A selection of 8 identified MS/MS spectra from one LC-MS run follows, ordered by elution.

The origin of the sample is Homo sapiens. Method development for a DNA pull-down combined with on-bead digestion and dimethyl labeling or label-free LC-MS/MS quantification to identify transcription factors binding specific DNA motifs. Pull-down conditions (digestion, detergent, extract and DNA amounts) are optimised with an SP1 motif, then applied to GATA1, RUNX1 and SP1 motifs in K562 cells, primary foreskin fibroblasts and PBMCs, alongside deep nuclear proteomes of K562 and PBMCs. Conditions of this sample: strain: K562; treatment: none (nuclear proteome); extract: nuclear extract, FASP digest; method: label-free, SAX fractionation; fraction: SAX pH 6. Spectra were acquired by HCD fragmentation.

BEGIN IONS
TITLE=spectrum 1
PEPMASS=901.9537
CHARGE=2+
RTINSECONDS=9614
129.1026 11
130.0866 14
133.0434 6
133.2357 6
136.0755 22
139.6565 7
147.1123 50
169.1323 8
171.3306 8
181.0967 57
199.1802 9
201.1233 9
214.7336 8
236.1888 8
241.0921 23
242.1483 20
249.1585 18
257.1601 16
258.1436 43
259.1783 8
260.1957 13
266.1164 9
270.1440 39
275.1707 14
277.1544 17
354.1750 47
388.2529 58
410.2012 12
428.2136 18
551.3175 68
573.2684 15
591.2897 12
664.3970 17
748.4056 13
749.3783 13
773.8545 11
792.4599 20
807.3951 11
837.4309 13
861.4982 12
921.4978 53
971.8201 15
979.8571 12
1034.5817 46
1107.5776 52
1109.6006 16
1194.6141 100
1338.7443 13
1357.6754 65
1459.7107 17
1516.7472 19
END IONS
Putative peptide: SSLGTYC(cam)LEQLYLQK (very strong, 99%)
Modifications: carbamidomethylation on C7 | Molecular formula: C80H127N19O26S | Mass error: +0.4 ppm
Ions assigned: y9 (1194.6141) | y4 (551.3175) | y10 (1357.6754) | y3 (388.2529) | y7 (921.4978) | y1 (147.1123) | y8 (1034.5817) | y2-NH3 (258.1436) | b3-H2O (270.1440) | Y immonium (136.0755) | int. QL (242.1483) | y6 (792.4599) | int. LY-CO (249.1585) | b5-H2O (428.2136) | int. LY (277.1544) | y5 (664.3970) | y2-H2O (257.1601) | y1-NH3 (130.0866) | y2 (275.1707) | y12-H2O²⁺ (749.3783) | y1-H2O (129.1026) | int. SL (201.1233) | C(cam) immonium (133.0434)

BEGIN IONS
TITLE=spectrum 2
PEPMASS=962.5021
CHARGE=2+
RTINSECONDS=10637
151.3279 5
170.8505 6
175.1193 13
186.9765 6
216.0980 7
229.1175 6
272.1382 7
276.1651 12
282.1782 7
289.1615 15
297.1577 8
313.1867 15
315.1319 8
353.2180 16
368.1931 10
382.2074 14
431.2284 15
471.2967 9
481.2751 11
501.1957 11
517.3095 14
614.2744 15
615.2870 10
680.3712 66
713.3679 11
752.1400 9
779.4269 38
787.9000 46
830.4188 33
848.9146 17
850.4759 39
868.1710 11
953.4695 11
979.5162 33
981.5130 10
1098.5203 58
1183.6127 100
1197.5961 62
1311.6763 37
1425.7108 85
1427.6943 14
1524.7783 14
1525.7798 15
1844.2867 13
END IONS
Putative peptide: LAQSVNQGFEAVYQLTR (very strong, 99%)
Modifications: none | Molecular formula: C85H134N24O27 | Mass error: +2.4 ppm
Ions assigned: y10 (1183.6127) | y12 (1425.7108) | y5 (680.3712) | y7 (850.4759) | y6 (779.4269) | y11 (1311.6763) | y8 (979.5162) | y13 M+1 (1525.7798) | b3 (313.1867) | b4-H2O (382.2074) | y13 (1524.7783) | y4 (517.3095) | y1 (175.1193) | y2 (276.1651) | y12²⁺ (713.3679) | b5-H2O (481.2751) | int. QS (216.0980)
Likely interfering peptide: LDAENAIVHMGGQWLGGR [z=2] - b2 (229.1175) | y3 (289.1615) | b6 (614.2744) | y10 (1098.5203) | y11 (1197.5961)

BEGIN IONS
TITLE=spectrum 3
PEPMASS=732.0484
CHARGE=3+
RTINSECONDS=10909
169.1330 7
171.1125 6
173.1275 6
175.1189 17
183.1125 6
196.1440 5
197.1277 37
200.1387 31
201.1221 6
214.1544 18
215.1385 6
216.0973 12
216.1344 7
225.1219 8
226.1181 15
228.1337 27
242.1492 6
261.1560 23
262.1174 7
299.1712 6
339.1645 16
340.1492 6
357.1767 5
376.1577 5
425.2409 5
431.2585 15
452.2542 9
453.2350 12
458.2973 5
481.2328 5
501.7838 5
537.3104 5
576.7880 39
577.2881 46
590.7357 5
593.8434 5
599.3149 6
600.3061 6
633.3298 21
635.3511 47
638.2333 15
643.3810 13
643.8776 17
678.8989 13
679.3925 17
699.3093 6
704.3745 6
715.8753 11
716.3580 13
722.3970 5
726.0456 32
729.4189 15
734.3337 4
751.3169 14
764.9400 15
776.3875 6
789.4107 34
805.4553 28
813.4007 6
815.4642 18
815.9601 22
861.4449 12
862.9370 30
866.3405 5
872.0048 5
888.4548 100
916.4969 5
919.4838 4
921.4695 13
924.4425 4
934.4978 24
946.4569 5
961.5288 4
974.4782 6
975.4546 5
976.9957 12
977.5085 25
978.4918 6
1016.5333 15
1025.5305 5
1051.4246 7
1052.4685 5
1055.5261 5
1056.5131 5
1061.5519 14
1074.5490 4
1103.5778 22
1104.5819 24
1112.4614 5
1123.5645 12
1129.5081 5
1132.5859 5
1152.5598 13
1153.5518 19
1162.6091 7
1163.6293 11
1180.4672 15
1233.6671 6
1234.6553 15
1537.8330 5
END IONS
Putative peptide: QLDLFFNNVSKPSAPVFDR (very strong, 99%)
Modifications: none | Molecular formula: C101H152N26O29 | Mass error: +0.7 ppm
Ions assigned: y8 (888.4548) | y14²⁺ (789.4107) | p-H2O³⁺ (726.0456) | y15²⁺ (862.9370) | y10 M+1 (1104.5819) | y10 (1103.5778) | y5 (633.3298) | a2 (214.1544) | y1 (175.1189) | b3-H2O (339.1645) | y9 (1016.5333) | b4-NH3 (453.2350) | y17²⁺ (976.9957) | y13²⁺ (715.8753) | b4-H2O (452.2542) | b2-NH3 (225.1219) | b3-NH3 (340.1492) | b5-NH3 (600.3061) | y6 (704.3745) | b2 (242.1492) | b8-H2O (974.4782) | b5-H2O (599.3149) | b8-NH3 (975.4546) | b3 (357.1767) | y16²⁺ (919.4838)

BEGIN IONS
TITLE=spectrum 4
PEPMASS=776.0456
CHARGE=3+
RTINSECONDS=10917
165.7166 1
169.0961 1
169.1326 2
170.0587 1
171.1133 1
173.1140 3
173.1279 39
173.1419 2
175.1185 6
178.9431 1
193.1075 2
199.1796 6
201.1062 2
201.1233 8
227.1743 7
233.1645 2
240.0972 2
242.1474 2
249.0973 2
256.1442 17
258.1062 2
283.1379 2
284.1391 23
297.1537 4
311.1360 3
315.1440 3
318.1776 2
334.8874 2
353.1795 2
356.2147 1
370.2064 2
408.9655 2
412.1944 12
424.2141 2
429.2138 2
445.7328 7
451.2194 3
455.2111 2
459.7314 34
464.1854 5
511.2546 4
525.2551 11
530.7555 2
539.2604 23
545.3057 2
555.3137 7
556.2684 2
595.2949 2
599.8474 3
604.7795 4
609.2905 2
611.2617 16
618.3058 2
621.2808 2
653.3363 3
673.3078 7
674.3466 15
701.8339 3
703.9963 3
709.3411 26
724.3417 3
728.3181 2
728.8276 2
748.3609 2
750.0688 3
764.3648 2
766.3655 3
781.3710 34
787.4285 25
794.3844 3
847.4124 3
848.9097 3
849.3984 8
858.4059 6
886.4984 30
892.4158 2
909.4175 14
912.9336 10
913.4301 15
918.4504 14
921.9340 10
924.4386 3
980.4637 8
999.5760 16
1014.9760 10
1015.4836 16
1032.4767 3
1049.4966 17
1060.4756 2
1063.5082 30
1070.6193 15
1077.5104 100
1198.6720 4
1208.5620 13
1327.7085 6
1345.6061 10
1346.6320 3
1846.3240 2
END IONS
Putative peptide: SIPWQQLQHMPAQGLFC(cam)ER (very strong, 99%)
Modifications: carbamidomethylation on C17 | Molecular formula: C103H156N30O28S2 | Mass error: +0.1 ppm
Ions assigned: y9 (1077.5104) | a2 (173.1279) | y6 (781.3710) | y17²⁺ (1063.5082) | y17³⁺ (709.3411) | int. PW (284.1391) | y9²⁺ (539.2604) | int. PW-CO (256.1442) | y16²⁺ M+1 (1015.4836) | y4 (611.2617) | y15-NH3²⁺ (913.4301) | y7 (909.4175) | y10 (1208.5620) | int. PWQ (412.1944) | y16²⁺ (1014.9760) | y11 (1345.6061) | y15-H2O²⁺ (912.9336) | y15²⁺ (921.9340) | y14-NH3²⁺ (849.3984) | b2 (201.1233) | y8 (980.4637) | y11²⁺ (673.3078) | y1 (175.1185) | y3 (464.1854) | y10²⁺ (604.7795) | int. PAQ (297.1537) | y5 (724.3417) | int. PWQQL (653.3363) | int. WQ (315.1440) | y14-H2O²⁺ (848.9097) | y9-NH3 (1060.4756) | b13-H2O²⁺ (764.3648) | y12-NH3²⁺ (728.8276) | int. GLF (318.1776) | int. QQL (370.2064) | b5-NH3 (595.2949) | y9-NH3²⁺ (530.7555) | int. QL (242.1474) | y7²⁺ (455.2111) | int. GL (171.1133) | int. PA (169.0961)

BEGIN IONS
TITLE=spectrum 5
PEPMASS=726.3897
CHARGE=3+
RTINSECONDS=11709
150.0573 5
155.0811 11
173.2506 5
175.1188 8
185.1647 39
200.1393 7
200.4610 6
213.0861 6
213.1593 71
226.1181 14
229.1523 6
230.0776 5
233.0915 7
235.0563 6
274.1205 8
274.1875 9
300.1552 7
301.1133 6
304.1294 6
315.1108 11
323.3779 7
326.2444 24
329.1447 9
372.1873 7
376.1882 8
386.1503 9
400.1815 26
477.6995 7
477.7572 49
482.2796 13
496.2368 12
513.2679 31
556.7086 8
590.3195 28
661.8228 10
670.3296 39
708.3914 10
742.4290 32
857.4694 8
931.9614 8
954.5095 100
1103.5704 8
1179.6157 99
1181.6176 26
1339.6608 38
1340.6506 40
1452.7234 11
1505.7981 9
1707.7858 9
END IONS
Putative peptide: VLLADNVIC(cam)PGAPDFLAHVR (very strong, 99%)
Modifications: carbamidomethylation on C9 | Molecular formula: C98H157N27O27S | Mass error: +0.4 ppm
Ions assigned: y8 (954.5095) | y11 (1179.6157) | b2 (213.1593) | y8²⁺ (477.7572) | y12²⁺ (670.3296) | a2 (185.1647) | y12 (1339.6608) | y6 (742.4290) | y11²⁺ (590.3195) | int. ADNV (400.1815) | b3 (326.2444) | int. PGA (226.1181) | y4 (482.2796) | int. C(cam)PG (315.1108) | int. PG (155.0811) | y13 (1452.7234) | b7-NH3 (708.3914) | y12-NH3²⁺ (661.8228) | int. DNV (329.1447) | int. C(cam)PGA (386.1503) | y2 (274.1875) | int. IC(cam) (274.1205) | y7 (857.4694) | int. DFL (376.1882) | y1 (175.1188) | int. LAD (300.1552) | int. ADN (301.1133) | int. PD (213.0861) | int. DN (230.0776)

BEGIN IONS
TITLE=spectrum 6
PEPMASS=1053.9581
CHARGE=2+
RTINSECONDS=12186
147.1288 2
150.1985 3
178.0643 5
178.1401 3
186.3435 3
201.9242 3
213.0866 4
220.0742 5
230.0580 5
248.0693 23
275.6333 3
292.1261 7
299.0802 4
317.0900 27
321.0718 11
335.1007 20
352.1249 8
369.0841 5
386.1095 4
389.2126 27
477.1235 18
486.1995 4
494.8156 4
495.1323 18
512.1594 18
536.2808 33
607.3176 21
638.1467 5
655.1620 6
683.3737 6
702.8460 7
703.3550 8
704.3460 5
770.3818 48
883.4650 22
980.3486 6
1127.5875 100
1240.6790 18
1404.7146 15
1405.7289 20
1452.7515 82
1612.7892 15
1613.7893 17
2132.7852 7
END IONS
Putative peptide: C(cam)SSC(cam)C(cam)PDLPFIYAFGGQK (very strong, 99%)
Modifications: carbamidomethylation on C1, carbamidomethylation on C4 and carbamidomethylation on C5 | Molecular formula: C92H135N23O28S3 | Mass error: +0.4 ppm
Ions assigned: y10 (1127.5875) | y13 (1452.7515) | y7 (770.3818) | y5 (536.2808) | b3-H2O (317.0900) | y4 (389.2126) | b2 (248.0693) | y8 (883.4650) | y6 (607.3176) | b3 (335.1007) | b4 (495.1323) | y11 (1240.6790) | b4-H2O (477.1235) | y14 M+1 (1613.7893) | y14 (1612.7892) | b5 (655.1620) | int. PDLPFI (683.3737) | b2-H2O (230.0580) | a2 (220.0742) | int. C(cam)PDL (486.1995) | int. PD (213.0866)

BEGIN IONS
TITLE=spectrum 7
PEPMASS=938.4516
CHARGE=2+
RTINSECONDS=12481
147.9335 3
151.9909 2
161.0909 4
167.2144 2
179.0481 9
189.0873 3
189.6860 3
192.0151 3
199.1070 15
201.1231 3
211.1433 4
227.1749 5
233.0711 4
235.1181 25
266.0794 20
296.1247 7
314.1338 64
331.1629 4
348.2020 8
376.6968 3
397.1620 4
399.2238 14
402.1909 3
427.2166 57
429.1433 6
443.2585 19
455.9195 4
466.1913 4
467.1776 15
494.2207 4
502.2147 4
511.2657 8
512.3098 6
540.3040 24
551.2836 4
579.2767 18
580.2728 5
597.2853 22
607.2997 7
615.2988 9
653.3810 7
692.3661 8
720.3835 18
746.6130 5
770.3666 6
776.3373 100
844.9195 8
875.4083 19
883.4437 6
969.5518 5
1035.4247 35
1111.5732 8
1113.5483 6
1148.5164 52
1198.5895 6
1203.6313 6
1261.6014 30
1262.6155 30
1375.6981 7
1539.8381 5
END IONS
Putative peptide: STPTDLILC(cam)VPHLYSC(cam) (very strong, 99%)
Modifications: carbamidomethylation on C9 and carbamidomethylation on C16 | Molecular formula: C82H130N20O26S2 | Mass error: -1.1 ppm
Ions assigned: y6 (776.3373) | int. PTD (314.1338) | int. PTDL (427.2166) | y9 (1148.5164) | y8 (1035.4247) | y10 M+1 (1262.6155) | y10 (1261.6014) | int. PTDLI (540.3040) | b6-H2O (597.2853) | y2 (266.0794) | y7 (875.4083) | b6 (615.2988) | y1 (179.0481) | int. PHLY (511.2657) | int. PHL (348.2020) | int. PTD-H2O (296.1247) | int. PTDLIL (653.3810) | y3 (429.1433) | b5 (502.2147) | int. C(cam)VPH (494.2207) | a2 (161.0909) | b2 (189.0873)

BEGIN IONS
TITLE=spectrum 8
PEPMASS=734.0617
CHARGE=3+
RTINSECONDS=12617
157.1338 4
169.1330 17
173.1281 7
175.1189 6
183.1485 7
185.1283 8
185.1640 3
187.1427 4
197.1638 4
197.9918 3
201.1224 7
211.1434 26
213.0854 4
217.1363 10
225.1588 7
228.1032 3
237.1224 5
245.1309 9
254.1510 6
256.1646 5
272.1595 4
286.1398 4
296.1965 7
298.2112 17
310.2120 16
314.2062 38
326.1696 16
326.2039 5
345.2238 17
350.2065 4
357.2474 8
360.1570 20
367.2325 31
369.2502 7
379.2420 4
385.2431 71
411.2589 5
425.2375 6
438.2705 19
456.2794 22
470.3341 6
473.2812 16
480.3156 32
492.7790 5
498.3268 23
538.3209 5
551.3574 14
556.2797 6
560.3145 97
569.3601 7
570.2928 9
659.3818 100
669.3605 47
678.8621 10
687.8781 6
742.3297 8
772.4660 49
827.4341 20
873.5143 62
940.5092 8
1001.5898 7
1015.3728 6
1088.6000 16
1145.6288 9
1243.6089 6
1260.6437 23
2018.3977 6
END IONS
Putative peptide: LMDPLVSALN(deam)GSQTLVSQGLR (very strong, 99%)
Modifications: deamidation on N10 | Molecular formula: C94H162N26O32S | Mass error: +2.9 ppm
Ions assigned: y6 (659.3818) | y5 (560.3145) | y8 (873.5143) | y7 (772.4660) | b6 (669.3605) | int. TLV (314.2062) | int. PL (211.1434) | y12 (1260.6437) | b3 (360.1570) | b8 (827.4341) | y3 (345.2238) | y10 (1088.6000) | int. PLV (310.2120) | int. DPL (326.1696) | y4 (473.2812) | a2 (217.1363) | y13-NH3²⁺ (678.8621) | y11 (1145.6288) | b2 (245.1309) | b5 (570.2928) | b9 (940.5092) | int. AL (185.1283) | int. TLV-H2O (296.1965) | int. PL-CO (183.1485) | int. DPLV (425.2375) | y1 (175.1189) | y12-NH3 (1243.6089) | int. SAL-H2O (254.1510) | y9-NH3²⁺ (492.7790) | int. LN(deam)G (286.1398) | int. SAL (272.1595) | int. DP (213.0854) | int. AL-CO (157.1338)